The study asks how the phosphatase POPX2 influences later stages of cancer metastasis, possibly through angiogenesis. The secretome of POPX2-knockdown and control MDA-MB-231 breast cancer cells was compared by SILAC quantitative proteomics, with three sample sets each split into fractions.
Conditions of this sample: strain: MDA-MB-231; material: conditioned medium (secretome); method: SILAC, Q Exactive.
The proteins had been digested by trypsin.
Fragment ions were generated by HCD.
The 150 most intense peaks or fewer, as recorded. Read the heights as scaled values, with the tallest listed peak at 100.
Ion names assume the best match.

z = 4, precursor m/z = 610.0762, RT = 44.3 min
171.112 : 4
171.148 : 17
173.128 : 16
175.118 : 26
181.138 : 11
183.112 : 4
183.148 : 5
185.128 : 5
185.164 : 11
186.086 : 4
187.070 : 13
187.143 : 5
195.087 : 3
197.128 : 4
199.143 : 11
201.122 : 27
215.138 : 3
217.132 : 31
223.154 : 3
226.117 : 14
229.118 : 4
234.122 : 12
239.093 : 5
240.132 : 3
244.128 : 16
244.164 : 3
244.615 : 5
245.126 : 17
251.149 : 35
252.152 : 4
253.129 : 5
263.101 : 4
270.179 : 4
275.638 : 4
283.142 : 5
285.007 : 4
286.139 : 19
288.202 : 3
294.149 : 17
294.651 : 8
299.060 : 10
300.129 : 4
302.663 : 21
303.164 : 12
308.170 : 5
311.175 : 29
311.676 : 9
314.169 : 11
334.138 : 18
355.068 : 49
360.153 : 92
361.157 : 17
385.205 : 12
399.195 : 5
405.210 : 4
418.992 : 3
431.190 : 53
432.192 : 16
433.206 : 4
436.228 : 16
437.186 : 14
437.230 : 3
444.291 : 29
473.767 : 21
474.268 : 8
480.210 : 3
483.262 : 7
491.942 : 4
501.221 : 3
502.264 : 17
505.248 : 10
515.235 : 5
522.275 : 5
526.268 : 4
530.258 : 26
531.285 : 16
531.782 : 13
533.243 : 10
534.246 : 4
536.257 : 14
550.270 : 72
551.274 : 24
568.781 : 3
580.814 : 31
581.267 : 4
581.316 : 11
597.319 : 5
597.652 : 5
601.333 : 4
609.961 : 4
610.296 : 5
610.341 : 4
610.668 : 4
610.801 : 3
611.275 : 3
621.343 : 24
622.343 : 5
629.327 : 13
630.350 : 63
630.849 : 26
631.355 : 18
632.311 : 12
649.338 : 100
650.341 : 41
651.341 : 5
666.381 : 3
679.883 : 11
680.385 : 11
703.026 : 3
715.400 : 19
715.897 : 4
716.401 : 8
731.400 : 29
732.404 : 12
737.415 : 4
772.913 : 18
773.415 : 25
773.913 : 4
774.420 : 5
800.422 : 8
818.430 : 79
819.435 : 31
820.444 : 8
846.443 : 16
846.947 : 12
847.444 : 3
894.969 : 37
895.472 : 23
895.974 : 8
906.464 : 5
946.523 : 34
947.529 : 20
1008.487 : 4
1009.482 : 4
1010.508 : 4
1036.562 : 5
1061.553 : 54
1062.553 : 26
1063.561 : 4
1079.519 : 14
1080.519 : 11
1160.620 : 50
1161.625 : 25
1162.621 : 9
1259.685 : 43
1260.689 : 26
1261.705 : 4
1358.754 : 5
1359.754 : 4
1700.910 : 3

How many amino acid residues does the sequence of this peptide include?
Peptide length = 23 residues.

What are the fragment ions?
175.118: y1 +R; 288.202: y2 +I; 444.291: y4 +GV; 630.350: y6 +GE; 731.400: y7 +T; 818.430: y8 +S; 946.523: y9 +K; 473.767: y9^2+; 1061.553: y10 +D; 531.285: y10^2+; 1160.620: y11 +V; 580.814: y11^2+; 1259.685: y12 +V; 1358.754: y13 +V; 679.883: y13^2+; 715.400: y14^2+ +A; 772.913: y15^2+ +D; 846.443: y16^2+ +F; 894.969: y17^2+ +P; 251.149: b2 +IH; 308.170: b3 +G; 436.228: b4 +Q; 550.270: b5 +N; 275.638: b5^2+; 649.338: b6 +V; 1008.487: b9 +PFD; 1079.519: b10 +A; 800.422: y8-H2O; 522.275: y10-H2O^2+; 621.343: y12-H2O^2+; 533.243: b5-NH3; 632.311: b6-NH3; 223.154: a2; 171.112: int. AV; 171.148: int. VV-CO; 186.086: int. GQ; 187.070: int. DA; 195.087: int. HG; 197.128: int. VP; 199.143: int. VV; 217.132: int. PF-CO; 244.128: int. DK; 245.126: int. PF; 263.101: int. FD; 270.179: int. AVV; 286.139: int. DAV; 300.129: int. GQN; 314.169: int. VVD; 334.138: int. FDA; 360.153: int. PFD; 385.205: int. DAVV; 399.195: int. GQNV; 431.190: int. PFDA; 433.206: int. FDAV; 437.186: int. HGQN; 530.258: int. PFDAV; 629.327: int. PFDAVV; 252.152: b2 13C; 361.157: int. PFD 13C; 432.192: int. PFDA 13C; 437.230: b4 13C; 474.268: y9^2+ 13C; 531.782: y10^2+ 13C; 534.246: b5-NH3 13C; 551.274: b5 13C; 581.316: y11^2+ 13C; 631.355: y6 13C; 650.341: b6 13C; 651.341: b6 13C2; 680.385: y13^2+ 13C; 715.897: y14^2+ 13C; 732.404: y7 13C; 773.415: y15^2+ 13C; 773.913: y15^2+ 13C2; 774.420: y15^2+ 13C3; 819.435: y8 13C; 820.444: y8 13C2; 846.947: y16^2+ 13C; 847.444: y16^2+ 13C2; 895.472: y17^2+ 13C; 895.974: y17^2+ 13C2; 947.529: y9 13C; 1009.482: b9 13C; 1062.553: y10 13C; 1063.561: y10 13C2; 1080.519: b10 13C; 1161.625: y11 13C; 1162.621: y11 13C2; 1260.689: y12 13C; 1359.754: y13 13C

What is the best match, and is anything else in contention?
IHGQNVPFDAVVVDKSTGEGVIR, 99%

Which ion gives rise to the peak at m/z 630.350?
The ion y6 gives the peak at m/z 630.350; it corresponds to the last 6 residues (GEGVIR), charge 1+.

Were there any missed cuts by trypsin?
1 (after K15).

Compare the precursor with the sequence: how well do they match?
m/z (calc) = 610.0763; error = -0.2 ppm.

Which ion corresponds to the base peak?
What appears at m/z 649.338 is b6, namely the first 6 residues (IHGQNV), charge 1+.